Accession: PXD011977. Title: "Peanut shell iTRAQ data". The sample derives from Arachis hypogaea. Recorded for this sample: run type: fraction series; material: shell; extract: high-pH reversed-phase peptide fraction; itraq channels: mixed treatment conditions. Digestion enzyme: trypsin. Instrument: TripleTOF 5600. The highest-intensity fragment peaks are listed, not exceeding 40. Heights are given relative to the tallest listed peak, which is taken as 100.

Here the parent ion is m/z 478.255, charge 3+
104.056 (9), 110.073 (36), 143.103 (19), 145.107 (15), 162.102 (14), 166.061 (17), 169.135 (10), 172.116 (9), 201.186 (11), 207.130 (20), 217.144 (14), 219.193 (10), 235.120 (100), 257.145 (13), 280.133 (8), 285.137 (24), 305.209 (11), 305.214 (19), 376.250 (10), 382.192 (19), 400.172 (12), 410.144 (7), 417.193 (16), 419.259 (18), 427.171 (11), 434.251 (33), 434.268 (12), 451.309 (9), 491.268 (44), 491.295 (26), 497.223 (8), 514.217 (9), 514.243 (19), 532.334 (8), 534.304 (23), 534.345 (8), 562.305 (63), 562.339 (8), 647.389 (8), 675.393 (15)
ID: (itraq8)-EGALMLPHFN
Est. probability: 99%
Also possible: n/a
Mods: an iTRAQ 8-plex tag on the N-terminus | Chemical formula: C58[13C]7H101N16[15N]O17S | Calculated mass: 1431.7487 Da
Explained peaks: 110.07 -> H immonium | 280.13 -> y2 | 305.21 -> cleaved tag | 417.19 -> y3 | 434.25 -> b1 | 491.27 -> b2 | 497.22 -> y4-NH3 | 514.24 -> y4 | 562.31 -> b3 | 675.39 -> b4